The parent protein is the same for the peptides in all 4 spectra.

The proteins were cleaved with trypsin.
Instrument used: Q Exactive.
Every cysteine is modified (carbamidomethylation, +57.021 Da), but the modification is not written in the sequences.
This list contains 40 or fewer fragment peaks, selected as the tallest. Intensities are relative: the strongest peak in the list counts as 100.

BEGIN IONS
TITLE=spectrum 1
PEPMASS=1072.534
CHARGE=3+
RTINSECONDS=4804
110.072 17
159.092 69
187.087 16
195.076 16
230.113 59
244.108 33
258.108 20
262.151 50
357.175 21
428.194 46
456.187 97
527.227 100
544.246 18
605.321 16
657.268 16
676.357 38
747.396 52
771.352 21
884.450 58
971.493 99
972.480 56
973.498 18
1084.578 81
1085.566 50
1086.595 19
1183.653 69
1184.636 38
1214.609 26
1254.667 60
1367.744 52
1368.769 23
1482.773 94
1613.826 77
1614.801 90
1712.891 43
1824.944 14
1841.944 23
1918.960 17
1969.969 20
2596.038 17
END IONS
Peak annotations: 527.227 = b5-NH3, 971.493 = y9, 456.187 = b4-NH3, 1482.773 = y14, 1084.578 = y10, 1613.826 = y15, 159.092 = Imm-W, 1183.653 = y11, 1254.667 = y12, 230.113 = b2, 884.450 = y8, 747.396 = y7, 1367.744 = y13, 262.151 = y2, 1712.891 = y16, 676.357 = y6, 244.108 = int. GW, 1214.609 = y23^2+, 1841.944 = y17, 357.175 = int. VQE, 771.352 = b7-NH3, 1969.969 = y18, 258.108 = int. QE, 544.246 = b5, 110.072 = Imm-H, 657.268 = b6-H2O, 605.321 = y5, 1824.944 = y17-NH3
Assignment: QTGWAMLASNSVQEVMDLAVISHAATLESR
Match confidence: 0.99

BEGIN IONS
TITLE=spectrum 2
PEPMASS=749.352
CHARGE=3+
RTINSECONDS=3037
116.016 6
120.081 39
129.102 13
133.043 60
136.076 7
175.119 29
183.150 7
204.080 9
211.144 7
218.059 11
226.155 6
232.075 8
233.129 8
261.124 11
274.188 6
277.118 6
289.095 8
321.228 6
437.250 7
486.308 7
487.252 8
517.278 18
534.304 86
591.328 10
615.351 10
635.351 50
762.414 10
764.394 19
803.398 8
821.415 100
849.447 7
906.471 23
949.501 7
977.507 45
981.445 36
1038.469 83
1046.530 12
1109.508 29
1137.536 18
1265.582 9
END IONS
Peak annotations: 821.415 = y7, 534.304 = y4, 1038.469 = y9, 133.043 = Imm-C(cam), 635.351 = y5, 977.507 = b9, 120.081 = Imm-F, 981.445 = y8, 175.119 = y1, 1109.508 = y10, 906.471 = b8, 764.394 = y6, 1137.536 = b10, 517.278 = y4-NH3, 218.059 = int. GC, 261.124 = int. PY, 615.351 = b5, 762.414 = b6, 204.080 = int. AC-CO, 803.398 = y7-H2O, 487.252 = int. PLFE, 233.129 = int. PY-CO, 232.075 = int. AC, 289.095 = int. GAC, 211.144 = int. PL, 849.447 = b7, 183.150 = int. PL-CO, 136.076 = Imm-Y, 486.308 = b4, 437.250 = y3, 277.118 = int. FE, 274.188 = y2, 321.228 = b3-H2O, 226.155 = b2
Assignment: KPLFEFSGACAGCGETPYVR
Match confidence: 0.99

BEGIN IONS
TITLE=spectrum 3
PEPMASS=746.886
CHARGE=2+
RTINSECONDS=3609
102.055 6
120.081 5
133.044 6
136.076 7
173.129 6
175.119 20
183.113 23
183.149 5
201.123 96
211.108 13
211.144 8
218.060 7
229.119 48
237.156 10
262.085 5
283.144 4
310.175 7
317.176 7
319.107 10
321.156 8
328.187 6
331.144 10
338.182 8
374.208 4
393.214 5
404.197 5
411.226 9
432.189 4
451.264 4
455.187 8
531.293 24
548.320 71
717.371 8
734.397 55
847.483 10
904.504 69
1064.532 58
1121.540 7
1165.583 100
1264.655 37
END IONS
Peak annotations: 1165.583 = y9, 201.123 = a2, 548.320 = y4, 904.504 = y7, 1064.532 = y8, 734.397 = y5, 229.119 = b2, 1264.655 = y10, 531.293 = y4-NH3, 175.119 = y1, 211.108 = b2-H2O, 847.483 = y6, 319.107 = int. TCG, 331.144 = int. CGL, 411.226 = b4-H2O, 321.156 = y2-NH3, 338.182 = y2, 717.371 = y5-NH3, 211.144 = int. PL, 310.175 = b3-H2O, 218.060 = int. CG, 136.076 = Imm-Y, 328.187 = b3, 102.055 = a1, 133.044 = Imm-C(cam), 183.149 = int. PL-CO, 262.085 = int. TC, 432.189 = int. TCGL, 451.264 = y3, 374.208 = int. PLY
Assignment: EVVTCGLWPLYR
Match confidence: 0.99

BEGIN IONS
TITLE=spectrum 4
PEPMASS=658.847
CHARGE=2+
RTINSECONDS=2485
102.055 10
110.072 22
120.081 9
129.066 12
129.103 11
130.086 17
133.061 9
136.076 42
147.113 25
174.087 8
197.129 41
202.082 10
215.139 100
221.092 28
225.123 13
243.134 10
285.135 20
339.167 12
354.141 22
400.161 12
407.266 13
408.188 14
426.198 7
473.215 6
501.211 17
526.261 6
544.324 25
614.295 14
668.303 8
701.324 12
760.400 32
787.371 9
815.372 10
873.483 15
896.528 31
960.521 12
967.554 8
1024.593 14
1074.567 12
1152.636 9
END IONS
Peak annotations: 215.139 = a2, 760.400 = y6, 147.113 = y1, 544.324 = y4, 354.141 = int. TDH, 110.072 = Imm-H, 285.135 = int. HF, 501.211 = int. TDHF, 130.086 = y1-NH3, 873.483 = y7, 225.123 = b2-H2O, 407.266 = y3, 960.521 = y8, 339.167 = b3-H2O, 400.161 = int. DHF, 1074.567 = y9, 129.103 = y1-H2O, 243.134 = b2, 102.055 = a1, 202.082 = int. NS, 120.081 = Imm-F, 174.087 = int. NS-CO, 426.198 = b4-H2O
Assignment: ELNSLTDHFIK
Match confidence: 0.99

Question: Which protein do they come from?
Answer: Pyruvate ferredoxin/flavodoxin oxidoreductase (TPE_0803, S6A867, Treponema pedis).

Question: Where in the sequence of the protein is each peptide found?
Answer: QTGWAMLASNSVQEVMDLAVISHAATLESR (129-158), KPLFEFSGACAGCGETPYVR (811-830), ELNSLTDHFIK (953-963), EVVTCGLWPLYR (1096-1107).

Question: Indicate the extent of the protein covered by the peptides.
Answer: Residue count: 73 covered of 1178 total (6%).